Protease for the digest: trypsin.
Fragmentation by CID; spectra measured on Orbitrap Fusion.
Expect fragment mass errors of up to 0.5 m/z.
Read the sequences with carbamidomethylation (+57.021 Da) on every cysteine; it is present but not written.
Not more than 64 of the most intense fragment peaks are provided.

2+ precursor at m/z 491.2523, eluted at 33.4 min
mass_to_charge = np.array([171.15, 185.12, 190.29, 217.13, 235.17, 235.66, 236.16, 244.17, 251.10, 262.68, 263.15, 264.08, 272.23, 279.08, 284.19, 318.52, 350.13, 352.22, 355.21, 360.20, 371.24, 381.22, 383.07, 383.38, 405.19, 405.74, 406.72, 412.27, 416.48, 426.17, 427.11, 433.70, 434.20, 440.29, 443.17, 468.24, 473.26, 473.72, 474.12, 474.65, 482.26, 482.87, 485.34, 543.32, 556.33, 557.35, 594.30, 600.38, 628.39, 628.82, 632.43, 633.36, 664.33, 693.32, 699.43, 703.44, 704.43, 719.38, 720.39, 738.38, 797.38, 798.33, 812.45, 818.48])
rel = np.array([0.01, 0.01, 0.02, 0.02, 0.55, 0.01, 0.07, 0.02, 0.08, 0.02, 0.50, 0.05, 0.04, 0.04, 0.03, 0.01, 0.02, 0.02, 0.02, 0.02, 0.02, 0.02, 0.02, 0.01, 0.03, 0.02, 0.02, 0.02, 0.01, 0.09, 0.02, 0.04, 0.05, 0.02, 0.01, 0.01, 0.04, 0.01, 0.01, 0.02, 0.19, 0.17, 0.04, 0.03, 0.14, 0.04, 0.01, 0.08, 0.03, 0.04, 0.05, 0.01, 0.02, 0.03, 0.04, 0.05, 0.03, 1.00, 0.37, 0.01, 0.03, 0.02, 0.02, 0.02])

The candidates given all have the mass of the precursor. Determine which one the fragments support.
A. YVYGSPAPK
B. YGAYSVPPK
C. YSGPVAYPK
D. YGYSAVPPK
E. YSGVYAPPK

The answer is A.

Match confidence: firm
Fragment matches:
244.17: y2 +PK
412.27: y4 +PA
556.33: y6 +GS
719.38: y7 +Y
263.15: b2 +YV
426.17: b3 +Y
235.17: a2
427.11: b3 13C
557.35: y6 13C
720.39: y7 13C